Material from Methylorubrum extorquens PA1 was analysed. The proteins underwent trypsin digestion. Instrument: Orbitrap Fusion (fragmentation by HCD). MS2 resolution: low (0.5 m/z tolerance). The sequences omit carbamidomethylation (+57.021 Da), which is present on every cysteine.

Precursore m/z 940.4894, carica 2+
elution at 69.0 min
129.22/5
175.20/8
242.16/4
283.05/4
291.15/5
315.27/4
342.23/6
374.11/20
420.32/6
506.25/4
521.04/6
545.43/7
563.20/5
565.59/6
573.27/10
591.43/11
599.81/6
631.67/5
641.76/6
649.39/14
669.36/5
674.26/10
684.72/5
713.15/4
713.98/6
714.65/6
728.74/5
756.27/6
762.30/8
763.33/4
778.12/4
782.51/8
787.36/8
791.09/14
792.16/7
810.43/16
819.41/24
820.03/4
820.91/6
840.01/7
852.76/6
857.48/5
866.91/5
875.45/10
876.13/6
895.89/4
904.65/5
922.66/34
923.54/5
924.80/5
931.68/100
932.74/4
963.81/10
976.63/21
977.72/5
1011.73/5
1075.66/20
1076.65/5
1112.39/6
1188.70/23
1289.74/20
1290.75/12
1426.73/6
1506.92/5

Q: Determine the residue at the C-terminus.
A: The residue is arginine (R).

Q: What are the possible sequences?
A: ELGPGHTIVTILCDGAAR
Est. probability: 99%

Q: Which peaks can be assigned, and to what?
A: y1 175.20; y4 374.11; y6 649.39; y7 762.30; y8 875.45; y9 976.63; y10 1075.66; y11 1188.70; y12 1289.74; y13 1426.73; y13^2 713.98; y15^2 791.09; y16^2 819.41; y17^2 876.13; b6 591.43; b9 904.65; b14 1506.92; y8-18 857.48; y16-18^2 810.43; b6-18 573.27; b7-18 674.26; b8-18 787.36; precursor-18^2 931.68; y7 isotope 763.33; y9 isotope 977.72; y10 isotope 1076.65; y12 isotope 1290.75

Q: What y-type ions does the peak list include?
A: y1, y4, y6, y7, y8, y9, y10, y11, y12, y13, y15, y16 and y17.

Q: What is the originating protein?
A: Cysteine synthase A (KEC54_08120, A0AAX3WJ01), residues 297 to 314.

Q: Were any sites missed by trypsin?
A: None.

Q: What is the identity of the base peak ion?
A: For m/z 931.68, the assignment is precursor-18^2: the whole peptide after loss of water.